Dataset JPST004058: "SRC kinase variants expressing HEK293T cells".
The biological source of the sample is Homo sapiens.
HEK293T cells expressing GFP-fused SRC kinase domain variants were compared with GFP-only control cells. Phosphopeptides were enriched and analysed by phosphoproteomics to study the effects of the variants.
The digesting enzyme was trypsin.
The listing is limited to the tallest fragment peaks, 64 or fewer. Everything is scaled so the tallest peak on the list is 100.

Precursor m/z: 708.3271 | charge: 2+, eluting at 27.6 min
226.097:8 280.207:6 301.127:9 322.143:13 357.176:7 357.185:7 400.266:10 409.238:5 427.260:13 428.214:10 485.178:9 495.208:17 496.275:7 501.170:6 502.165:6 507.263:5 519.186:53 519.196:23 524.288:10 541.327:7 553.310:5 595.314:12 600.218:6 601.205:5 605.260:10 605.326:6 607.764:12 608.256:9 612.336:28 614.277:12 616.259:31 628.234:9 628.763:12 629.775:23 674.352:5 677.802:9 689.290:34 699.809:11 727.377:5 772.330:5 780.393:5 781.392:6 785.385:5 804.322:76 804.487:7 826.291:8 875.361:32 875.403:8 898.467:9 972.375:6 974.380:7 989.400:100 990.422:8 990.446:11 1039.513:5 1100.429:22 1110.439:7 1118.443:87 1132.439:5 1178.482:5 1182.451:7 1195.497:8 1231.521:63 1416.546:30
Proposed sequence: ALIENADAVY[Phospho]EK
Confidence: confident
Other contenders: none
PTMs: phosphorylation on Y10
Chemical formula: C59H95N14O24P
Matched intensity: 64%
Backbone bonds with an ion: 7 of 11
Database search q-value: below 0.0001
Protein's organism: Homo sapiens
Precursor neutral mass: 1414.640 Da
Ions assigned:
- y3, 519.186
- y5, 689.290
- y6, 804.322
- y7, 875.361
- y8, 989.400
- y8^2+, 495.208
- y9, 1118.443
- y10, 1231.521
- y10^2+, 616.259
- b4, 427.260
- b6, 612.336
- y3-H2O, 501.170
- y3-NH3, 502.165
- y8-NH3, 972.375
- y9-H2O, 1100.429
- y10-NH3^2+, 607.764
- b3-H2O, 280.207
- b4-H2O, 409.238
- b6-NH3, 595.314
- b8-H2O, 780.393
- precursor-NH3^2+, 699.809
- internal IEN, 357.176
- internal IENA, 428.214